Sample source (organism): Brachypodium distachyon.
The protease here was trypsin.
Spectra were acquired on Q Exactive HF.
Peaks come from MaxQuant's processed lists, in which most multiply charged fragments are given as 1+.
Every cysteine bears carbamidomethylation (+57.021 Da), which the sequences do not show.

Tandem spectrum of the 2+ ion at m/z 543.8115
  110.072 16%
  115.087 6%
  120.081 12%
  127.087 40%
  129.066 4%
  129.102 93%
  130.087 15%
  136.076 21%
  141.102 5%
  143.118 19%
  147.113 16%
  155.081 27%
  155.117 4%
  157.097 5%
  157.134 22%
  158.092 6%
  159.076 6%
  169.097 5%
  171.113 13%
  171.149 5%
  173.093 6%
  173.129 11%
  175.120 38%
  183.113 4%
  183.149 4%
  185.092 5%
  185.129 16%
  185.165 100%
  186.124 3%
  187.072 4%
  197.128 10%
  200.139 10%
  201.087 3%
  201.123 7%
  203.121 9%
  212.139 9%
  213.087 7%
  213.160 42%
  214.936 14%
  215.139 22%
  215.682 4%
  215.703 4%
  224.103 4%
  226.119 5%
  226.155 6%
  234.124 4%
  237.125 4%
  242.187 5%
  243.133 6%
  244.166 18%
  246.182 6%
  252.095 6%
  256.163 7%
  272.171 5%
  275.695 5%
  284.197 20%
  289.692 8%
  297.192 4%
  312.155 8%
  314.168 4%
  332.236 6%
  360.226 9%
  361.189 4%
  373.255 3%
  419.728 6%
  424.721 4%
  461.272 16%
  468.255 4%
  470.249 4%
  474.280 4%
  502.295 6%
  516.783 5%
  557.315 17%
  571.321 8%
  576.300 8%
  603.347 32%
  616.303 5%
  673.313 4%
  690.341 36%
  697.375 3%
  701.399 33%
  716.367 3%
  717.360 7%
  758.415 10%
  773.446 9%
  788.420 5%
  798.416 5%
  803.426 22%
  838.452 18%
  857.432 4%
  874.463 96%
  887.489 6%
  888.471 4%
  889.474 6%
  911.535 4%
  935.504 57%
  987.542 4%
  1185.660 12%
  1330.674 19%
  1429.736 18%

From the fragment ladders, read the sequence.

The precursor appears at m/z 543.8115 with charge 2+; its neutral mass is 1085.608 Da.

y ladder, read from the C-terminal end, beginning with water plus a proton (19.018):
y1 147.113: +128.095 = K
y2 246.182: +99.069 = V
y 360.226: +114.044 = perhaps N, or G + G
y 461.272: +101.046 = T
y 576.300: +115.028 = D
y 690.341: +114.041 = N
y 803.426: +113.085 = L/I
y 874.463: +71.037 = A
y 987.542: +113.079 = L/I
Delta mass, final y ion to intact peptide (MH+): 99.07 = V

b series, read from the N-terminus, beginning at a proton (1.007):
b2 213.160: +212.153 = a mass that would fit L/I + V
b3 284.197: +71.037 = A

Sequence with mass gaps: VLALNDT<114.044>VK. I and L are not distinguished.

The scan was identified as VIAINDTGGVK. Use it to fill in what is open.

- GG: calculated 114.043, observed 114.044
Calculated mass 1085.608 Da; observed 1085.608 Da.

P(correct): 99%
Peak labels:
ion	m/z
y1-H2O+	129.102
y1-NH3+	130.087
y1+	147.113
a2+	185.165
b2+	213.160
y2+	246.182
b3+	284.197
y4+	360.226
y5+	461.272
y6+	576.300
y7-NH3+	673.313
y7+	690.341
y8+	803.426
y9-NH3+	857.432
y9+	874.463
y10+	987.542